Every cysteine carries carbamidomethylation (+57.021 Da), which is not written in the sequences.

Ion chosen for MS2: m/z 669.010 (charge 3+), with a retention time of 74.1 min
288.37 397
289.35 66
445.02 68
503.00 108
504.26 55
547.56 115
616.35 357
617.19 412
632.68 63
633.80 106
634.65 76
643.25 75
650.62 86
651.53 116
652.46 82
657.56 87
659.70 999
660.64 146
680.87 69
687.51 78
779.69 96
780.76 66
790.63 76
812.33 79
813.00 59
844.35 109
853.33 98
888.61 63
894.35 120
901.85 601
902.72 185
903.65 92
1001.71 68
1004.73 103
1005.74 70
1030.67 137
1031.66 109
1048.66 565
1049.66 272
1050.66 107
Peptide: not identified
Precursor neutral mass: 2004.008 Da

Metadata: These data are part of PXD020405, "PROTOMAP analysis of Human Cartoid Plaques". Organism(s): Homo sapiens. The study compares the proteome of ruptured (ulcerated) regions of human carotid atherosclerotic plaques with stable plaque tissue from the same specimens, using the PROTOMAP approach. Recorded for this sample: material: carotid atherosclerotic plaque tissue; clinical group: carotid atherosclerosis; method: SDS-PAGE in-gel tryptic digest, label-free LC-MS/MS; fraction: gel band 1. The proteins were cleaved with trypsin. Fragmentation was done with CID. Low-resolution MS/MS; allow 0.5 m/z on fragment masses.